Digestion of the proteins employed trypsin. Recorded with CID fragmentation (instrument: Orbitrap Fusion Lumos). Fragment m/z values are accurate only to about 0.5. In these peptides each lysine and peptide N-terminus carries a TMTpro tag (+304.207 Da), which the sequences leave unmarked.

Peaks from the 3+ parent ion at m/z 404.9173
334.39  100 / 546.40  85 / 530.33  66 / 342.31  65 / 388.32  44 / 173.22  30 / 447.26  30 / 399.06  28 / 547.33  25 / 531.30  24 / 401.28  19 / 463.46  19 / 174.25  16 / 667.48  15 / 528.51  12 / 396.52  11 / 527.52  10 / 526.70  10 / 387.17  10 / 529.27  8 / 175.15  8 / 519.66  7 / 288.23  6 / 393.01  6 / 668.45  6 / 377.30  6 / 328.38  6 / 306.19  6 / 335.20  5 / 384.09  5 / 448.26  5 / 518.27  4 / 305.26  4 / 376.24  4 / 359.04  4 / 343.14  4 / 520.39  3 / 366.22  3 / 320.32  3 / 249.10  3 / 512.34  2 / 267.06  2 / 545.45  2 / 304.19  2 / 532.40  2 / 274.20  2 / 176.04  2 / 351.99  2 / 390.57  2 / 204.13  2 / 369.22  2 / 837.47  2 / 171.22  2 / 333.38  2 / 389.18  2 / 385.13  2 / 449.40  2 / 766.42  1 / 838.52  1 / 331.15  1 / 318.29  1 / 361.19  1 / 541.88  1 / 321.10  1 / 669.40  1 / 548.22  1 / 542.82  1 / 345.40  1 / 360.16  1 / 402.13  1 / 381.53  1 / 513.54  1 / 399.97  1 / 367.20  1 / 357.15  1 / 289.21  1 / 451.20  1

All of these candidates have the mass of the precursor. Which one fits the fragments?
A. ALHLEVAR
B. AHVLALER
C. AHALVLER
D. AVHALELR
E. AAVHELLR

Candidate E.

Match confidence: 99%
Ion assignments: y1 (175.15), y2 (288.23), y5++ (334.39), b4++ (342.31), b1 (376.24), prec-H2O+++ (399.06), y3 (401.28), y3 isotope (402.13), b2 (447.26), b2 isotope (448.26), b6++ (463.46), y4-H2O (512.34), y4 (530.33), y4 isotope (531.30), b3 (546.40), b3 isotope (547.33), y5 (667.48), y5 isotope (668.45)